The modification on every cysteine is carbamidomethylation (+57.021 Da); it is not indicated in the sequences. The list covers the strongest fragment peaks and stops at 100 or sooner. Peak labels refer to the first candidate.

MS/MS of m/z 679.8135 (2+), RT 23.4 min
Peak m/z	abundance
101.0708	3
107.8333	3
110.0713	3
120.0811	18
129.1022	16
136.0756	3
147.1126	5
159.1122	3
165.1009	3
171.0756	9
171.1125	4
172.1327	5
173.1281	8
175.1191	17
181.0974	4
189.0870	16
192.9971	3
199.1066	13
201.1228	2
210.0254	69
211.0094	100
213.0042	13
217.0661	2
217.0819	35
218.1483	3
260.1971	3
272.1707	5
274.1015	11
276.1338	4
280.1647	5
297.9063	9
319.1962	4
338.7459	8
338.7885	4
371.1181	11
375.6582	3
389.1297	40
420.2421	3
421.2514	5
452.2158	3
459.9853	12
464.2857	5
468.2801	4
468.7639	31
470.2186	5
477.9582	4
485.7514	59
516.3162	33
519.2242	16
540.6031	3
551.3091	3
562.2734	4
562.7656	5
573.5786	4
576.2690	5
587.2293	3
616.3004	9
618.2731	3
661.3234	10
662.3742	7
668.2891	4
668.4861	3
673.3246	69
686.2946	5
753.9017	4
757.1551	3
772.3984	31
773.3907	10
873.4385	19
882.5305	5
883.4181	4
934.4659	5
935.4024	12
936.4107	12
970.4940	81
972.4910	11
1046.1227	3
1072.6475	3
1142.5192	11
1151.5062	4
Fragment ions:
y1 175.1191
y2 272.1707
y5 616.3004
y6 673.3246
y7 772.3984
y8 873.4385
y9 970.4940
y9++ 485.7514
b2 217.0819
b3 274.1015
b4 389.1297
b6 587.2293
b7 686.2946
y11-H2O++ 562.7656
b4-H2O 371.1181
b7-H2O 668.2891
a2 189.0870
internal PT-CO 171.1125
internal TV-CO 173.1281
internal PT-H2O 181.0974
internal PT 199.1066
internal TV 201.1228
Peptide: TDGDPTVGETNPR
Match confidence: very strong, 99%
Modified residues: none
Elemental formula: C54H87N17O24
Calculated mass: 1357.6110 Da
Precursor error: +1.1 ppm
Backbone bonds with an ion: 9 of 12
Protein match: Inter-alpha-trypsin inhibitor heavy chain H4 (ITIH4, Q14624)
Observed mass: 1357.612 Da
Specificity: one end was not made by the enzyme
Order not shown by the fragments: T1-D2, E9-N11

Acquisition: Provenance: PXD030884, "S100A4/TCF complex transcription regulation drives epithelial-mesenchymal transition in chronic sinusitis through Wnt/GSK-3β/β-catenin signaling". The analysed material came from Homo sapiens. Conditions of this sample: material: nasal mucosa tissue; clinical group: chronic rhinosinusitis. The proteins underwent trypsin digestion. Acquisition details: instrument Q Exactive HF, fragmentation HCD.